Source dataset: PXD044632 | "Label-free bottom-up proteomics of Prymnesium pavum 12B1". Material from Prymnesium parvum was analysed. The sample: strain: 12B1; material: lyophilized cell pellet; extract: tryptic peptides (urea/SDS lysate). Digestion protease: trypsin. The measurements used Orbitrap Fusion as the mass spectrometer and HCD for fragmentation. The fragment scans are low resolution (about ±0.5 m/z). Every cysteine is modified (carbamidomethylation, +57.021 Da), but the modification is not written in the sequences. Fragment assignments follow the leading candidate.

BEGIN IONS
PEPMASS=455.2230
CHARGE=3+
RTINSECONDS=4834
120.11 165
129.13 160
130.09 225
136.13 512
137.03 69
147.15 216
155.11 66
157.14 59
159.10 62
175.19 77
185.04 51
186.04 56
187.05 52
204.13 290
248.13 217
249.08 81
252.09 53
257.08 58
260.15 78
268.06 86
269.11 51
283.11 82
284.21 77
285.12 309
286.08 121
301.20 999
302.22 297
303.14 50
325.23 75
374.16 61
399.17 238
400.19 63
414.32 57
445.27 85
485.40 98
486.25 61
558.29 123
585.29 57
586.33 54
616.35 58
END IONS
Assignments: 120.11 is imm. F | 129.13 is y1-H2O | 130.09 is y1-NH3 | 136.13 is imm. Y | 147.15 is y1 | 159.10 is imm. W | 204.13 is y2 | 257.08 is a2 | 283.11 is y3-H2O | 285.12 is b2 | 301.20 is y3 | 399.17 is b3 | 400.19 is b3 13C | 414.32 is y4 | 485.40 is y5 | 585.29 is b4 | 616.35 is y6
Best match: FHNWYMALPGK, almost certain
PTMs: none
Precursor error: -5.2 ppm
Share of listed intensity explained: 65%
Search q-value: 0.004
Source protein: Malonyl-CoA:ACP transacylase (MAT) domain-containing protein (AB1Y20_014142, A0AB34IFB6)